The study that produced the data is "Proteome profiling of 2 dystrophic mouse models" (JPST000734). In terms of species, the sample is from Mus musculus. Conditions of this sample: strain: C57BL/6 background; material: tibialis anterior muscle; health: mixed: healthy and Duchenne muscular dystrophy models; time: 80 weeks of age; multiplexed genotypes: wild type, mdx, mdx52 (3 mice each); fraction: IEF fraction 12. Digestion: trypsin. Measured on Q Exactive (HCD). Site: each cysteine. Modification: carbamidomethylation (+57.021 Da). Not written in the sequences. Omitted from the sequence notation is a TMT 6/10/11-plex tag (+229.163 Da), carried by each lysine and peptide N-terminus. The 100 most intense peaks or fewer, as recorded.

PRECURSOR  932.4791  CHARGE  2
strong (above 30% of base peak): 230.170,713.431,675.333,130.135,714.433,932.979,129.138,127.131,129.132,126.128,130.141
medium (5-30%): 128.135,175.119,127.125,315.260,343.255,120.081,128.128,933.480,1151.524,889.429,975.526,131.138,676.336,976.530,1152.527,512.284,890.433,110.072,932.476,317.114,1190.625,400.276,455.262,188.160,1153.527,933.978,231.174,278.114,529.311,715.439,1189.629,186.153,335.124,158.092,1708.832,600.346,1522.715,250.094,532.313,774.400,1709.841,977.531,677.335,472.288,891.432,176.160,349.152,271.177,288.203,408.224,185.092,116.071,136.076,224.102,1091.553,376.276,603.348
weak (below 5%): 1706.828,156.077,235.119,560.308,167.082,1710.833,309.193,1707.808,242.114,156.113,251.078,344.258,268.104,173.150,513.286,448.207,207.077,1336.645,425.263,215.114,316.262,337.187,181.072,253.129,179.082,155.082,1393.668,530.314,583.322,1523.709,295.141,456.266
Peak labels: y1 +R = 175.119 | y2 +I = 288.203 | y4 +PS = 472.288 | y5 +G = 529.311 | y6 +A = 600.346 | y7 +I = 713.431 | y9 +FD = 975.526 | y11 +VD = 1189.629 | b1 +L = 343.255 | b2 +G = 400.276 | b3 +C = 560.308 | b4 +D = 675.333 | b5 +V = 774.400 | b6 +D = 889.429 | b8 +FD = 1151.524 | y1-NH3 = 158.092 | y2-NH3 = 271.177 | y4-NH3 = 455.262 | y5-NH3 = 512.284 | y6-NH3 = 583.322 | a1 = 315.260 | a3 = 532.313 | precursor++ = 932.476 | int. GP = 155.082 | int. PS-H2O = 167.082 | int. PS = 185.092 | int. GPS-H2O = 224.102 | int. GPS = 242.114 | immonium F = 120.081 | intact tag = 230.170 | tag reporter = 126.128 | tag reporter = 127.125 | tag reporter = 127.131 | tag reporter = 128.128 | tag reporter = 128.135 | tag reporter = 129.132 | tag reporter = 129.138 | tag reporter = 130.135 | tag reporter = 130.141 | tag reporter = 131.138 | intact tag isotope = 231.174 | a1 isotope = 316.262 | b1 isotope = 344.258 | y4-NH3 isotope = 456.266 | y5-NH3 isotope = 513.286 | y5 isotope = 530.314 | b4 isotope = 676.336 | b4 2nd isotope = 677.335 | y7 isotope = 714.433 | y7 2nd isotope = 715.439 | b6 isotope = 890.433 | b6 2nd isotope = 891.432 | y9 isotope = 976.530 | y9 2nd isotope = 977.531 | b8 isotope = 1152.527 | b8 2nd isotope = 1153.527 | y11 isotope = 1190.625
Likeliest peptide: LGCDVDFDIAGPSIR (firm, 99%)
Modifications: only the fixed ones | Cleavages seen: 12 of 14 | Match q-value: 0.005 | From protein: Non-selective voltage-gated ion channel VDAC1 (Vdac1, Q60932) | Location: 138-152 | Neutral mass: 1862.944 Da | Termini: one end was not made by the enzyme | Order not fixed by the main ion series: F7-D8, P12-S13